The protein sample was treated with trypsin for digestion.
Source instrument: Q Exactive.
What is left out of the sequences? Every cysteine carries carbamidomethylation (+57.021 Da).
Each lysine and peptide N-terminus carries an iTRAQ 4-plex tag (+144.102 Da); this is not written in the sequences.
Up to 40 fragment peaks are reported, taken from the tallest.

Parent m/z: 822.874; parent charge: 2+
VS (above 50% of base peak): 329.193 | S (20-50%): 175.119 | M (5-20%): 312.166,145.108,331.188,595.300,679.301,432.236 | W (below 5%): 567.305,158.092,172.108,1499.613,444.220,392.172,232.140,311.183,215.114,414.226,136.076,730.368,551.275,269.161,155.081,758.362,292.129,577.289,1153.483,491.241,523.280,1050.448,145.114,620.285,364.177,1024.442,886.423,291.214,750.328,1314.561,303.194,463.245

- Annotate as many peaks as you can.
  136.076 = imm Y; 145.108 = tag ion; 155.081 = internal PG; 158.092 = y1-NH3; 175.119 = y1; 215.114 = y2-NH3; 232.140 = y2; 292.129 = internal YQ; 303.194 = a1; 311.183 = y3-H2O; 312.166 = y3-NH3; 329.193 = y3; 331.188 = b1; 414.226 = b2-H2O; 432.236 = b2; 444.220 = y4; 567.305 = a3; 577.289 = b3-H2O; 595.300 = b3; 730.368 = a4; 758.362 = b4; 886.423 = b5; 1050.448 = y9; 1314.561 = y11

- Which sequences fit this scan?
  1. WTYYQAEDDPGR 99%

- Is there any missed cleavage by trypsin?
  Missed cleavages: none.

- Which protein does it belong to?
  Lanosterol synthase (Lss, Q8BLN5), residues 36 to 47.

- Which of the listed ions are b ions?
  b1, b2, b3, b4 and b5.

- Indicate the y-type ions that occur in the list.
  y1, y2, y3, y4, y9 and y11.